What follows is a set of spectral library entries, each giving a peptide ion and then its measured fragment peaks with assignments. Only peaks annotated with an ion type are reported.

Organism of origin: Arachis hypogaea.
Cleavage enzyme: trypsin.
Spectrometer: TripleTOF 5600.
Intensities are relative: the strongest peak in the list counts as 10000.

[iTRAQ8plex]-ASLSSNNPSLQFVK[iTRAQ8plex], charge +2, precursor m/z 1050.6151
(305.210 5095) [intact tag] (376.243 2970) [b1] (445.271 2095) [b2-H2O] (451.317 10000) [y1] (548.371 8667) [a3] (550.384 2464) [y2] (576.370 2586) [b3] (697.447 2464) [y3] (864.471 1997) [b6] (960.500 2802) [b7-H2O]
(978.523 5965) [b7] (1042.089 2970) [p-NH3++] (1162.585 2945) [b9] (1257.673 2095) [b10-H2O] (1275.669 1964) [b10]
Estimated probability: 99%

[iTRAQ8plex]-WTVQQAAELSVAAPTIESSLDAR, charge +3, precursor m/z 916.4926
(175.118 6091) [y1] (181.096 2374) [y3++] (246.155 10000) [y2] (305.213 2800) [intact tag] (329.183 2279) [internal TVQ] (691.400 7154) [b3] (777.364 2141) [y7] (947.519 5196) [b5] (991.510 2374) [y9] (1018.557 9509) [b6]
(1088.560 6518) [y10] (1159.588 5419) [y11] (1230.650 3909) [y12] (1400.723 2143) [b10-H2O]
Estimated probability: 99%

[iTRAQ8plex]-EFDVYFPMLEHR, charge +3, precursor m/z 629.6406
(110.073 3052) [immonium H] (136.075 10000) [immonium Y] (175.122 4075) [y1] (305.211 2362) [intact tag] (312.178 3551) [y2] (406.268 1663) [a1] (424.198 1612) [y3-NH3] (434.256 2886) [b1] (471.230 1663) [internal PMLE] (554.300 2398) [y4]
(581.318 1566) [b2] (685.344 3776) [y5] (696.346 9148) [b3] (782.402 5772) [y6]
Estimated probability: 99%

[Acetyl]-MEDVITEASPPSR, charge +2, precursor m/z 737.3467
(175.121 3789) [y1] (303.100 4519) [b2] (418.122 8107) [b3] (439.235 5681) [y4-NH3] (479.246 2733) [y9++] (517.199 7244) [b4] (525.269 2358) [y5-H2O] (543.289 6208) [y5] (614.333 10000) [y6] (743.362 2625) [y7]
(844.429 4575) [y8]
Estimated probability: 99%